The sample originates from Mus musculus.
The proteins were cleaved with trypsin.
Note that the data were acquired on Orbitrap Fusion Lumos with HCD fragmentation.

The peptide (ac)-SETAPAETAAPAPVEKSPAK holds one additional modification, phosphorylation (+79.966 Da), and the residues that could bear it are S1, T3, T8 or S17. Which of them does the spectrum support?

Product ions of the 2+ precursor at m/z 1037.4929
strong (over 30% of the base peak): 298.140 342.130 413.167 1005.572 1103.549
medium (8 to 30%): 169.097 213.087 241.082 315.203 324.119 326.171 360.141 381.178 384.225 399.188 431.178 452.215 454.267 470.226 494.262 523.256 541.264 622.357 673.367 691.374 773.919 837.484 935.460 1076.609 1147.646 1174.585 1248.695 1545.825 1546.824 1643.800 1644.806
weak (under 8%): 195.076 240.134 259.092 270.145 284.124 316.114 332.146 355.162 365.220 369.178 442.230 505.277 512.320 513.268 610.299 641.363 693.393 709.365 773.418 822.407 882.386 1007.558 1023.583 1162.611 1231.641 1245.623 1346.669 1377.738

Localized to S17: (ac)-SETAPAETAAPAPVEKS(ph)PAK. What is seen for y8 at 935.460, y10 at 1103.549 and y11 at 1174.585 fits S17 and does not fit T8. Compatible with b3 at 360.141, y8 at 935.460 and y10 at 1103.549: S17. Not compatible: T3. The signal assigned to b3 at 360.141, y8 at 935.460 and y10 at 1103.549 is compatible with S17 and not with S1.

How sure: high
Peak identities: 169.097 is internal AP; 240.134 is internal APA; 241.082 is b2-H2O; 259.092 is b2; 270.145 is internal TAP; 298.140 is internal PAE; 315.203 is y3; 326.171 is internal PVE; 332.146 is a3; 342.130 is b3-H2O; 360.141 is b3; 365.220 is internal PAPV; 369.178 is internal APAE; 384.225 is y4-H3PO4; 399.188 is internal ETAP; 413.167 is b4-H2O; 431.178 is b4; 454.267 is internal PVEK; 470.226 is internal PAETA; 494.262 is internal PAPVE; 512.320 is y5-H3PO4; 541.264 is internal PAETAA; 610.299 is y5; 622.357 is internal PAPVEK; 641.363 is y6-H3PO4; 773.418 is y16-H3PO4++; 773.919 is y16-H3PO4++ 13C; 822.407 is y16++; 837.484 is y8-H3PO4; 882.386 is b9-H2O; 935.460 is y8; 1005.572 is y10-H3PO4; 1076.609 is y11-H3PO4; 1103.549 is y10; 1147.646 is y12-H3PO4; 1174.585 is y11; 1245.623 is y12; 1248.695 is y13-H3PO4; 1346.669 is y13; 1377.738 is y14-H3PO4; 1545.825 is y16-H3PO4; 1546.824 is y16-H3PO4 13C; 1643.800 is y16; 1644.806 is y16 13C